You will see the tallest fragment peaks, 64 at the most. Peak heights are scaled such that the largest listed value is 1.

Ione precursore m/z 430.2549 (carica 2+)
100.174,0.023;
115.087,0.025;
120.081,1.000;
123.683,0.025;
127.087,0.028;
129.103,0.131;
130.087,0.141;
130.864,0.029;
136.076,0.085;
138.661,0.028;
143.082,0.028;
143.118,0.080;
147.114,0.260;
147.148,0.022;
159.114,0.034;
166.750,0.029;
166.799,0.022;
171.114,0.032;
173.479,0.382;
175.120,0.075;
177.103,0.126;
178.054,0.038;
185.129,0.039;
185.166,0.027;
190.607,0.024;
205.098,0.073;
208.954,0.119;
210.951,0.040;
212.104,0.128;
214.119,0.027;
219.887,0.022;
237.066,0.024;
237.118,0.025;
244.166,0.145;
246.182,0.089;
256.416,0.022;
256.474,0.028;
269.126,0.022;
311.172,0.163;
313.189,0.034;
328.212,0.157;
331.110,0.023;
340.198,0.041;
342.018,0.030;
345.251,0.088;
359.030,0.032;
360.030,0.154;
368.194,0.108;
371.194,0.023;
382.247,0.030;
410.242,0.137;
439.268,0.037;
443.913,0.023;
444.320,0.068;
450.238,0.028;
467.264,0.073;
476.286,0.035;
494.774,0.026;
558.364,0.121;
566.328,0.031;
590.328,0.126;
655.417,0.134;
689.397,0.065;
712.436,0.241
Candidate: FGPNVVVK (confidence 0.99)
Modifications: none
Calculated monoisotopic mass: 858.4963 Da
Error: -1.3 ppm
Share of listed intensity explained: 59%
Cleavages seen: 7 of 7
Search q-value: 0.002
Observed mass: 858.495 Da
Assigned peaks:
- 120.081: immonium F
- 147.114: y1
- 712.436: y7
- 311.172: int. PNV
- 328.212: y6^2
- 130.087: y1-NH3
- 410.242: int. PNVV
- 655.417: y6
- 129.103: y1-H2O
- 212.104: int. PN
- 177.103: a2
- 558.364: y5
- 368.194: int. GPNV
- 246.182: y2
- 345.251: y3
- 205.098: b2
- 444.320: y4
- 313.189: int. NVV
- 214.119: int. NV
- 269.126: int. GPN

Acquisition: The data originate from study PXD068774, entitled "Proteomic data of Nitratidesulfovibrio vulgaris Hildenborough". The sample originates from Nitratidesulfovibrio vulgaris str. Hildenborough. Recorded for this sample: strain: Hildenborough DSM 644; material: whole cell pellet; treatment: no sulfamethoxazole; dose: 0 µM; medium: hydrogen, acetate, sulfate; time: day 31, late stationary phase; extract: tryptic digest of crude extract. The protein sample was treated with trypsin for digestion. The spectra come from Orbitrap Fusion, and fragmentation was by HCD.